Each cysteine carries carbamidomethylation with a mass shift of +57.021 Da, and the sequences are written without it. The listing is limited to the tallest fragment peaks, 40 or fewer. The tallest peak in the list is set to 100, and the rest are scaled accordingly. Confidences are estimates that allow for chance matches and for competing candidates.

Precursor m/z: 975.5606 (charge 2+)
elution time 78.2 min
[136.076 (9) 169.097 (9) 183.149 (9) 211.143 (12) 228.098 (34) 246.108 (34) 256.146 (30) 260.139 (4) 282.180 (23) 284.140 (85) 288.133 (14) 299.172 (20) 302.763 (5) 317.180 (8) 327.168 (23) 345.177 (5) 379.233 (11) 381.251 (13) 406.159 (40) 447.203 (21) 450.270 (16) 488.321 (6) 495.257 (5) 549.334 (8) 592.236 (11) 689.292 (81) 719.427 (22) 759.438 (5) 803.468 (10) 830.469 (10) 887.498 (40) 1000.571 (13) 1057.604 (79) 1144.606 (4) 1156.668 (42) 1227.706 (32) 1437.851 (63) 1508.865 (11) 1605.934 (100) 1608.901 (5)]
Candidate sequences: {"SGTVPAPLAVGLGAAAELSLR": "99%"}
Molecular formula: C86H148N24O27 | Precursor mass error: +6.2 ppm | Bonds covered: 12 of 20 | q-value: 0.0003 | Organism: Drosophila melanogaster
Peak identities: 169.097 [int PA]; 183.149 [int PL-CO]; 211.143 [int PL]; 228.098 [b3-H2O]; 246.108 [b3]; 282.180 [int APL]; 299.172 [int GLGA]; 317.180 [a4]; 327.168 [b4-H2O]; 345.177 [b4]; 379.233 [int PAPL]; 381.251 [int PLAV]; 450.270 [int PAPLA]; 488.321 [y4]; 495.257 [b6-H2O]; 719.427 [y15²⁺]; 759.438 [y7]; 803.468 [y17²⁺]; 830.469 [y8]; 887.498 [y9]; 1000.571 [y10]; 1057.604 [y11]; 1156.668 [y12]; 1227.706 [y13]; 1437.851 [y15]; 1508.865 [y16]; 1605.934 [y17]

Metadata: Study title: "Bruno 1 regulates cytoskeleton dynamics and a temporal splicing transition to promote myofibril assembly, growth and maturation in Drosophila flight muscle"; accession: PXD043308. Organism of origin: Drosophila melanogaster. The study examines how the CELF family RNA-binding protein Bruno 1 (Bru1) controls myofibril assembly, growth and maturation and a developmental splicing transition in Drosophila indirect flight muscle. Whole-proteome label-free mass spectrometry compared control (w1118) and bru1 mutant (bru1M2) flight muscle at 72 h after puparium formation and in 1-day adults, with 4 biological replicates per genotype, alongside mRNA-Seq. Experimental condition: material: flight muscle. Enzyme: trypsin. Spectra from Q Exactive HF, fragmentation method HCD.